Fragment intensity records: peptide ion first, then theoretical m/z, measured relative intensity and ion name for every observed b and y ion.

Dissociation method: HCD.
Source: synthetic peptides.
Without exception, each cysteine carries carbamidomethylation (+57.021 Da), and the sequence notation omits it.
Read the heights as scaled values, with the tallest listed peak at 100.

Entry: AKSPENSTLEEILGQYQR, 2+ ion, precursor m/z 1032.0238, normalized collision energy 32
  (175.119 : 21) <y1>
  (200.139 : 39) <b2>
  (287.171 : 30) <b3>
  (303.178 : 12) <y2>
  (384.224 : 2) <b4>
  (466.241 : 30) <y3>
  (513.267 : 6) <b5>
  (594.299 : 14) <y4>
  (627.310 : 7) <b6>
  (651.321 : 100) <y5>
  (714.342 : 6) <b7>
  (764.405 : 76) <y6>
  (815.389 : 3) <b8>
  (877.489 : 46) <y7>
  (880.939 : 12) <b16++>
  (888.942 : 42) <y15++>
  (928.473 : 6) <b9>
  (932.458 : 14) <y16++>
  (996.505 : 10) <y17++>
  (1006.532 : 57) <y8>
  (1057.516 : 5) <b10>
  (1135.574 : 77) <y9>
  (1186.559 : 6) <b11>
  (1248.658 : 50) <y10>
  (1299.643 : 5) <b12>
  (1349.706 : 40) <y11>
  (1412.727 : 4) <b13>
  (1436.738 : 45) <y12>
  (1550.781 : 33) <y13>
  (1679.823 : 11) <y14>
  (1760.870 : 4) <b16>
  (1776.876 : 36) <y15>
  (1863.908 : 11) <y16>

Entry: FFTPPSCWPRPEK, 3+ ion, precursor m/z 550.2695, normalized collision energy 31
  (147.113 : 8) <y1>
  (295.144 : 21) <b2>
  (373.208 : 3) <y3>
  (396.192 : 6) <b3>
  (530.256 : 3) <y8++>
  (578.782 : 41) <y9++>
  (626.362 : 12) <y5>
  (627.308 : 100) <y10++>
  (677.832 : 18) <y11++>
  (751.366 : 1) <y12++>
  (812.441 : 4) <y6>
  (972.472 : 1) <y7>
  (1059.504 : 6) <y8>
  (1156.557 : 18) <y9>

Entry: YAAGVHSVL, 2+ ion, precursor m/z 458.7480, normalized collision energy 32
  (132.102 : 41) <y1>
  (231.170 : 3) <y2>
  (235.108 : 100) <b2>
  (300.150 : 7) <b6++>
  (318.202 : 2) <y3>
  (343.666 : 9) <b7++>
  (455.261 : 63) <y4>
  (554.330 : 5) <y5>
  (599.294 : 6) <b6>
  (611.351 : 15) <y6>
  (682.388 : 62) <y7>
  (686.326 : 6) <b7>
  (753.425 : 39) <y8>

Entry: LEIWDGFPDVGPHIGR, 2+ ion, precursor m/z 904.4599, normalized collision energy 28
  (175.119 : 5) <y1>
  (232.140 : 14) <y2>
  (243.134 : 34) <b2>
  (345.224 : 5) <y3>
  (356.218 : 16) <b3>
  (474.257 : 8) <y9++>
  (482.283 : 1) <y4>
  (542.297 : 5) <b4>
  (547.791 : 1) <y10++>
  (576.301 : 5) <y11++>
  (579.336 : 7) <y5>
  (633.815 : 2) <y12++>
  (636.358 : 22) <y6>
  (657.324 : 8) <b5>
  (714.346 : 4) <b6>
  (726.855 : 17) <y13++>
  (735.426 : 24) <y7>
  (783.397 : 16) <y14++>
  (847.918 : 4) <y15++>
  (850.453 : 4) <y8>
  (861.414 : 11) <b7>
  (947.506 : 100) <y9>
  (1073.494 : 1) <b9>
  (1094.574 : 9) <y10>
  (1151.596 : 35) <y11>
  (1172.562 : 2) <b10>
  (1266.623 : 28) <y12>
  (1452.702 : 19) <y13>
  (1463.695 : 2) <b13>
  (1565.786 : 3) <y14>
  (1576.779 : 4) <b14>
  (1633.801 : 1) <b15>

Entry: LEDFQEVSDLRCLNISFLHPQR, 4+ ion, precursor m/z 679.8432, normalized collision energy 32
  (175.119 : 16) <y1>
  (243.134 : 95) <b2>
  (269.148 : 20) <y4++>
  (303.178 : 3) <y2>
  (325.690 : 7) <y5++>
  (358.161 : 67) <b3>
  (399.224 : 10) <y6++>
  (400.230 : 100) <y3>
  (442.741 : 15) <y7++>
  (499.283 : 8) <y8++>
  (505.229 : 6) <b4>
  (514.277 : 2) <y12+++>
  (537.289 : 66) <y4>
  (551.972 : 32) <y13+++>
  (556.304 : 5) <y9++>
  (590.314 : 4) <y14+++>
  (633.288 : 6) <b5>
  (650.373 : 28) <y5>
  (652.348 : 29) <y16+++>
  (692.861 : 3) <y11++>
  (695.362 : 35) <y17+++>
  (738.048 : 23) <y18+++>
  (762.330 : 2) <b6>
  (770.912 : 9) <y12++>
  (787.071 : 11) <y19+++>
  (797.442 : 33) <y6>
  (825.413 : 21) <y20+++>
  (827.454 : 49) <y13++>
  (860.404 : 8) <b14++>
  (861.399 : 5) <b7>
  (868.427 : 10) <y21+++>
  (884.474 : 58) <y7>
  (884.967 : 15) <y14++>
  (928.483 : 78) <y15++>
  (978.018 : 51) <y16++>
  (997.558 : 8) <y8>
  (1042.539 : 61) <y17++>
  (1106.568 : 16) <y18++>
  (1111.601 : 8) <y9>

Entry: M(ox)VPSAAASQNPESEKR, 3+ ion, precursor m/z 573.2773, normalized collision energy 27
  (175.119 : 1) <y1>
  (247.111 : 13) <b2>
  (260.148 : 1) <y4++>
  (303.214 : 1) <y2>
  (344.164 : 1) <b3>
  (373.196 : 2) <y6++>
  (430.217 : 1) <y7++>
  (432.257 : 1) <y3>
  (494.246 : 1) <y8++>
  (502.233 : 1) <b5>
  (519.289 : 1) <y4>
  (537.762 : 1) <y9++>
  (573.270 : 4) <b6>
  (608.799 : 2) <y11++>
  (644.307 : 4) <b7>
  (644.318 : 4) <y12++>
  (648.331 : 1) <y5>
  (687.834 : 4) <y13++>
  (731.339 : 1) <b8>
  (736.360 : 100) <y14++>
  (745.384 : 5) <y6>
  (785.895 : 1) <y15++>
  (859.427 : 2) <y7>
  (973.441 : 1) <b10>
  (987.485 : 1) <y8>
  (1074.517 : 2) <y9>
  (1145.555 : 1) <y10>
  (1216.592 : 1) <y11>
  (1287.629 : 1) <y12>
  (1374.661 : 1) <y13>

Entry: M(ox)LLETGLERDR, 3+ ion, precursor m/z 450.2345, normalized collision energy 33
  (175.119 : 25) <y1>
  (223.627 : 6) <y3++>
  (261.127 : 9) <b2>
  (288.148 : 1) <y4++>
  (290.146 : 2) <y2>
  (344.690 : 1) <y5++>
  (373.201 : 11) <y6++>
  (374.211 : 5) <b3>
  (423.725 : 42) <y7++>
  (446.247 : 2) <y3>
  (488.246 : 52) <y8++>
  (544.788 : 100) <y9++>
  (575.290 : 1) <y4>
  (601.330 : 25) <y10++>
  (745.395 : 1) <y6>
  (846.443 : 1) <y7>

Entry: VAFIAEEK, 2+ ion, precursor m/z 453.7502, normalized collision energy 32
  (147.113 : 44) <y1>
  (171.113 : 55) <b2>
  (276.155 : 31) <y2>
  (318.181 : 12) <b3>
  (368.697 : 6) <y6++>
  (405.198 : 13) <y3>
  (476.235 : 81) <y4>
  (589.319 : 51) <y5>
  (736.388 : 100) <y6>
  (807.425 : 64) <y7>